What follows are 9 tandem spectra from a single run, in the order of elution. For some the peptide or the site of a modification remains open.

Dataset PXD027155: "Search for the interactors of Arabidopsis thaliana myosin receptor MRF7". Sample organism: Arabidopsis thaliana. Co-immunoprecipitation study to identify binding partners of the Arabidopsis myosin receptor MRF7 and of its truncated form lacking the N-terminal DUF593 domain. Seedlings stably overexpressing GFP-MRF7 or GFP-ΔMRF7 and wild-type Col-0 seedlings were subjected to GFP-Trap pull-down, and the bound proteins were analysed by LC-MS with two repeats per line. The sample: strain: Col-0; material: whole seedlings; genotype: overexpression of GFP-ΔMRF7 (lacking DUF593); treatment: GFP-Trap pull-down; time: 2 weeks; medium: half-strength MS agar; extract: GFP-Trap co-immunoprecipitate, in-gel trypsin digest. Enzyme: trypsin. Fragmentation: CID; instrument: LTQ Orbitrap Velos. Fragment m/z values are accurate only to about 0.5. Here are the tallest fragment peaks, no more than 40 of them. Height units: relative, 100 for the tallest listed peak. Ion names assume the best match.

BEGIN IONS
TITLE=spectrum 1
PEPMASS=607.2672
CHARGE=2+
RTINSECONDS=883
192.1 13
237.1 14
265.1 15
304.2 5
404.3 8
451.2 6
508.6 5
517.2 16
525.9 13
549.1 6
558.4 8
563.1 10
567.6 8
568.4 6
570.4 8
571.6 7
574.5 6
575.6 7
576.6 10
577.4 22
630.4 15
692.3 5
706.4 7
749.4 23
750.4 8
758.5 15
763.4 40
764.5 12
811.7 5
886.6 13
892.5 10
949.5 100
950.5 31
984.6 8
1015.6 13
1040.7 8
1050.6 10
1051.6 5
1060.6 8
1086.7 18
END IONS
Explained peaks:
577.4 y_5
763.4 y_7
892.5 y_8
949.5 y_9
1050.6 y_10
525.9 y_10^2
265.1 b_2
451.2 b_4
304.2 b_3-18
237.1 a_2
764.5 y_7 isotope
950.5 y_9 isotope
1051.6 y_10 isotope
Call: YTGEGESE(me)EAK (0.35); alternatively YTGEGESEE(me)AK (0.35); alternatively YTGEGE(me)SEEAK (0.20)
The fragments leave the site open.
Precursor neutral mass: 1212.520 Da

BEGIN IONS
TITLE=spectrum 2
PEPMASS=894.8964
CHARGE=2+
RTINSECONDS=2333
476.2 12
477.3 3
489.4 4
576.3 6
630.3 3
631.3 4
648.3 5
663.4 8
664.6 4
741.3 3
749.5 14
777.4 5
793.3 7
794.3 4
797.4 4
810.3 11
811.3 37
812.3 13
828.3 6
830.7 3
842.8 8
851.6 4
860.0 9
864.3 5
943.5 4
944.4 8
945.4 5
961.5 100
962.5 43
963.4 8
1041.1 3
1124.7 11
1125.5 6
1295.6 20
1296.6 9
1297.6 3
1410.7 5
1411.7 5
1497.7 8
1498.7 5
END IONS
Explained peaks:
489.4 y_4
576.3 y_5
663.4 y_6
777.4 y_7
864.3 y_8
961.5 y_9
1124.7 y_10
1295.6 y_12
1410.7 y_13
1497.7 y_14
749.5 y_14^2
828.3 b_7
943.5 y_9-18
944.4 y_9-17
476.2 b_4-18
648.3 b_6-17
810.3 b_7-18
811.3 b_7-17
664.6 y_6 isotope
812.3 b_7-17 isotope
945.4 y_9-17 isotope
962.5 y_9 isotope
1125.5 y_10 isotope
1296.6 y_12 isotope
1411.7 y_13 isotope
1498.7 y_14 isotope
Call: QYSN(deam)GNYPSNSSSLNR (0.85); alternatively QYSNGN(deam)YPSNSSSLNR (0.10)
The fragments leave the site open.
Error: +4.0 ppm
Backbone bonds with an ion: 10 of 15
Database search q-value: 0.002
Precursor neutral mass: 1787.778 Da

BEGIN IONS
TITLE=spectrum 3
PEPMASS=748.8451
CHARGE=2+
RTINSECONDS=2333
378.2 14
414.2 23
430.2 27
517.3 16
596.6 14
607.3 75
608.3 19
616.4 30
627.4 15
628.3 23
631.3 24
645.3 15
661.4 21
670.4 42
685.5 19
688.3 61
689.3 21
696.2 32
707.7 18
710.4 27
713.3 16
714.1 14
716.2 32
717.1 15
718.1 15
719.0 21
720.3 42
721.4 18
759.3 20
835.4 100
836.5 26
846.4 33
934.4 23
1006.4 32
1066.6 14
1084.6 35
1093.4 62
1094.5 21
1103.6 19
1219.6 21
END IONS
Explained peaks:
378.2 y_3
607.3 y_6
720.3 y_7
835.4 y_8
934.4 y_9
1219.6 y_12
645.3 b_6-17
759.3 b_7-18
608.3 y_6 isotope
721.4 y_7 isotope
836.5 y_8 isotope
Call: YNGNNVDLGTAC(pam)GK (0.35)
Precursor neutral mass: 1495.676 Da

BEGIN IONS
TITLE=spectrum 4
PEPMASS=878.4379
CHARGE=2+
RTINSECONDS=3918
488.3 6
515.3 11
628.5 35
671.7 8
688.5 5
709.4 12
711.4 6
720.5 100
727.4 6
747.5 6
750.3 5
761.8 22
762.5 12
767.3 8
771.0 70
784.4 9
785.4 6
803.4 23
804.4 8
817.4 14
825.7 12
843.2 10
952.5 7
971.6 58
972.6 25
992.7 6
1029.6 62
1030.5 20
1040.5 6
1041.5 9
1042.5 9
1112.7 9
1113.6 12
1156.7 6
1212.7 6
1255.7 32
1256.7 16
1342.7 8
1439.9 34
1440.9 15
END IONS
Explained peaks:
488.3 y_4
688.5 y_6
817.4 y_7
1029.6 y_9
515.3 y_9^2
1255.7 y_11
628.5 y_11^2
1342.7 y_12
1439.9 y_13
720.5 y_13^2
771.0 y_14^2
727.4 b_7
711.4 y_13-18^2
709.4 b_7-18
1040.5 a_10
1030.5 y_9 isotope
1256.7 y_11 isotope
1440.9 y_13 isotope
Call: SQTPSPEPN(deam)ETVLVEK (0.98)
Error: +2.2 ppm
Backbone bonds with an ion: 8 of 15
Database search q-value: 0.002
Precursor neutral mass: 1754.861 Da

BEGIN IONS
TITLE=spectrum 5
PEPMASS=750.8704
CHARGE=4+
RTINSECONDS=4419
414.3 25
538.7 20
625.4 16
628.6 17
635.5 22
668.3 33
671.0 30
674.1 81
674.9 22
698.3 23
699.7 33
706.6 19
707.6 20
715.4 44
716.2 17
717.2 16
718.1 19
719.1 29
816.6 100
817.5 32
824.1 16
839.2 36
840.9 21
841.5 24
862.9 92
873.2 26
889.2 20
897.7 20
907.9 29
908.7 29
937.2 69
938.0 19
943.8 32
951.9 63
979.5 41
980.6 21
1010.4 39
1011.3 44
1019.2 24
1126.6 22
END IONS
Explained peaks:
414.3 y_4
715.4 y_7
979.5 y_9
1126.6 y_10
635.5 b_16^2
671.0 b_17^2
699.7 b_18^2
873.2 b_21^2
937.2 b_22^2
1010.4 b_23^2
674.1 b_23^3
862.9 b_28^3
951.9 b_31^3
841.5 a_10
816.6 b_20^2 or y_8
Call: RKPTSGAGGGGASGGAAGSM(ox)LQFYTDDAPGLK with an M+2 precursor (0.90)
Backbone bonds with an ion: 9 of 31
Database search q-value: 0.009
Precursor neutral mass: 2999.452 Da (M+2 peak)

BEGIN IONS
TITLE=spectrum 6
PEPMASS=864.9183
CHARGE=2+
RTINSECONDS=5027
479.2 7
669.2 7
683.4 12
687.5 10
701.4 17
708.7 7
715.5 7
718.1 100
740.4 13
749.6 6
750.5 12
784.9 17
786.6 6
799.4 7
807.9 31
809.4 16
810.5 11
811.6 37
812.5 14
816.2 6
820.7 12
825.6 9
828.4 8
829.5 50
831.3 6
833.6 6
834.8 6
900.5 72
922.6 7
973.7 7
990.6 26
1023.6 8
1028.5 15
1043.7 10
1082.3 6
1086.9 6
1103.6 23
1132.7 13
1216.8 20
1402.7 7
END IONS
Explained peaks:
900.5 y_9
1028.5 y_10
1402.7 y_13
701.4 b_6
829.5 b_7
683.4 b_6-18
811.6 b_7-18
Call: NLVC(cam)TLQPANEEQAAA (0.60)
Precursor neutral mass: 1727.822 Da

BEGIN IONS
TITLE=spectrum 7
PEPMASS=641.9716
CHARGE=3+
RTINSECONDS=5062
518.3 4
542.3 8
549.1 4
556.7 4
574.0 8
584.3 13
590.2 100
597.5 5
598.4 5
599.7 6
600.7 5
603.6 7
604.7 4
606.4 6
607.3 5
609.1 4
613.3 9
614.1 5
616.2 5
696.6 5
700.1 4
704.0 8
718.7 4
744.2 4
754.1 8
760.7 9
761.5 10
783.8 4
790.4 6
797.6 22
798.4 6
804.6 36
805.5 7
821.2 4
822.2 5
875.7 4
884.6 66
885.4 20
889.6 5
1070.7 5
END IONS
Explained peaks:
616.2 y_6
574.0 y_10^2
760.7 y_13^2
804.6 y_14^2
884.6 y_15^2
590.2 y_15^3
518.3 b_5
889.6 b_16^2
584.3 y_15-18^3 or y_15-17^3
Call: GVC(cam)SNFLC(pam)DLKPGDEAK (0.70)
Precursor neutral mass: 1922.893 Da

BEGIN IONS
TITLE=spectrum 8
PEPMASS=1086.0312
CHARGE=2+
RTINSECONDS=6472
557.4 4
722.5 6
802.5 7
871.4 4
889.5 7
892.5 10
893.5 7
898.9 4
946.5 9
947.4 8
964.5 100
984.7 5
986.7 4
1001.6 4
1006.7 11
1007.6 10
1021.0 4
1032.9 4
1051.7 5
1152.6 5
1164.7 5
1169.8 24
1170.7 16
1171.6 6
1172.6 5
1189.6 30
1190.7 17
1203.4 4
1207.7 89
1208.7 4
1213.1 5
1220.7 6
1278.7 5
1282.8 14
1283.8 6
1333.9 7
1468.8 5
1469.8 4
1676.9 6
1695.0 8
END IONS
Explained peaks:
722.5 y_6
892.5 y_8
1006.7 y_9
1169.8 y_10
1282.8 y_11
1468.8 y_12
1001.6 b_8
1164.7 b_9
1278.7 b_10
1676.9 b_14
1152.6 y_10-17
1695.0 y_14-17
871.4 b_7-17
984.7 b_8-17
893.5 y_8 isotope
1170.7 y_10 isotope
1283.8 y_11 isotope
1469.8 y_12 isotope
Call: IDETNEWIYNGINNGVYR with an M+1 precursor (0.90)
Backbone bonds with an ion: 7 of 17
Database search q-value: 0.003
Precursor neutral mass: 2170.048 Da (M+1 peak)

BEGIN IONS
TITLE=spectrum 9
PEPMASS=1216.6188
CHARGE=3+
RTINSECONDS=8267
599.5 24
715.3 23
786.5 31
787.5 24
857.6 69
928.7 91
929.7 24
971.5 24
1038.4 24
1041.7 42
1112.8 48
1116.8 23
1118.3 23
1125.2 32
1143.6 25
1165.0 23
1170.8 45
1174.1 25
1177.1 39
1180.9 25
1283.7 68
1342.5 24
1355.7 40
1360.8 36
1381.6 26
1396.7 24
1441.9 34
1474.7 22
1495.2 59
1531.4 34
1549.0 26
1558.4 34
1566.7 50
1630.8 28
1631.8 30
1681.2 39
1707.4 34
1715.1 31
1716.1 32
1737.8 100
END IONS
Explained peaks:
786.5 y_7
857.6 y_8
928.7 y_9
1041.7 y_10
1170.8 y_11
1715.1 y_17
971.5 y_19^2
1360.8 b_27^2
1531.4 b_31^2
1566.7 b_32^2
1681.2 b_34^2
1737.8 b_35^2
1038.4 b_21-17^2
1174.1 b_24-18^2 or y_23-18^2
1283.7 b_13 or y_12
929.7 y_9 isotope
1716.1 y_17 isotope
Call: GGYTISDDSSGN(deam)KPDVILIGTGSELEIAAQAAEVLR (0.55)
Precursor neutral mass: 3646.835 Da